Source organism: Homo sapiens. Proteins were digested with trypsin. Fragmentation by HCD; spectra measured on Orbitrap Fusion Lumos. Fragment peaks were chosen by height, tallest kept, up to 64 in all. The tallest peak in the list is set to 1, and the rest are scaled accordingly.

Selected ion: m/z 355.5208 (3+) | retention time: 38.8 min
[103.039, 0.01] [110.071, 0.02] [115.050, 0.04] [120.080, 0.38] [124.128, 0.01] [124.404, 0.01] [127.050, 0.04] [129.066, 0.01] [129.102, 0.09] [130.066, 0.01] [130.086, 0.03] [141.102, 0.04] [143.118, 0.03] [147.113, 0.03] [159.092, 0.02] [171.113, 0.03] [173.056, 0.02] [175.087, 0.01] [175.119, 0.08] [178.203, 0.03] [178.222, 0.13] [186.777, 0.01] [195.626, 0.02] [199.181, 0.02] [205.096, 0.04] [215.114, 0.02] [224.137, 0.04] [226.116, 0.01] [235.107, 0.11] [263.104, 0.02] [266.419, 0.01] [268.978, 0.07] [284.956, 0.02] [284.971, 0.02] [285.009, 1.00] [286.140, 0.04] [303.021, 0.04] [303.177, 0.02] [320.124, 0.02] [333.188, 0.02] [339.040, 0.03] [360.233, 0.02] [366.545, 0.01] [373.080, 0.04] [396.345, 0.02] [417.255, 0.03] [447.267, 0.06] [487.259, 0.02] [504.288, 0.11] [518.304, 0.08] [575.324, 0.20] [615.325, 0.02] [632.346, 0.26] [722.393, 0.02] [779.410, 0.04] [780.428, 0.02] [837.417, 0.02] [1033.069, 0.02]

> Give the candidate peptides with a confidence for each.
  LGDFGASK[+114.0429]R: 99%

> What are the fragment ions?
175.119 (y1), 417.255 (y2), 504.288 (y3), 575.324 (y4), 632.346 (y5), 779.410 (y6), 171.113 (b2), 286.140 (b3), 487.259 (y3-NH3), 615.325 (y5-NH3), 143.118 (a2), 320.124 (internal-GDF), 120.080 (immonium F)

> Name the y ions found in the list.
y1, y2, y3, y4, y5 and y6.

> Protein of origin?
Mitogen-activated protein kinase kinase kinase 2 (MAP3K2, Q9Y2U5), residues 499 to 507; number of other genes with the same peptide: 1.

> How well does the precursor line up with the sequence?
-0.5 ppm, based on a calculated m/z of 355.5210.